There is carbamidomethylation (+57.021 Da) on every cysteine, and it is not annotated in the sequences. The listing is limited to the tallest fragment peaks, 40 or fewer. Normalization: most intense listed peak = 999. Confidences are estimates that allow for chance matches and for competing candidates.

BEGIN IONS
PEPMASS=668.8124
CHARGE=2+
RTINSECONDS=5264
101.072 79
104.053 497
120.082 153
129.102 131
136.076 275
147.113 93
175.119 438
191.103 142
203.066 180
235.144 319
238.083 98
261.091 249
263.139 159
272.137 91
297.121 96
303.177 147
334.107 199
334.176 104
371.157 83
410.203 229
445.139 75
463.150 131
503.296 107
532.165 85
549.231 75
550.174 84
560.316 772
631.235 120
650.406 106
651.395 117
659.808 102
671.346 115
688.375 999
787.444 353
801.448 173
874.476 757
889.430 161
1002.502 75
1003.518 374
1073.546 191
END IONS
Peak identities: 175.119 -> y1; 303.177 -> y2; 503.296 -> y4; 560.316 -> y5; 688.375 -> y6; 787.444 -> y7; 874.476 -> y8; 1003.518 -> y9; 203.066 -> b2; 334.107 -> b3; 463.150 -> b4; 671.346 -> y6-17; 445.139 -> b4-18; 631.235 -> b6-18; 659.808 -> parent-18(2+); 261.091 -> int. ME; 101.072 -> imm(Q); 104.053 -> imm(M)
First choice: SDMESVQGSIQR
Probability correct: 0.99
PTMs: none; Molecular formula: C52H89N17O22S; Calculated mass: 1335.6089 Da; Matched intensity: 65%; Bonds covered: 9 of 11; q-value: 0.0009; Specificity: one end was not made by the enzyme; Order not fixed by the main ion series: S1-D2, S9-I10

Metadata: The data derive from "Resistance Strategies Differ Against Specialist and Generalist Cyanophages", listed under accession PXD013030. Sample conditions: organism: Synechococcus; treatment: cyanophage infection. Digested with trypsin. Spectra were acquired by HCD fragmentation; the instrument was Q Exactive.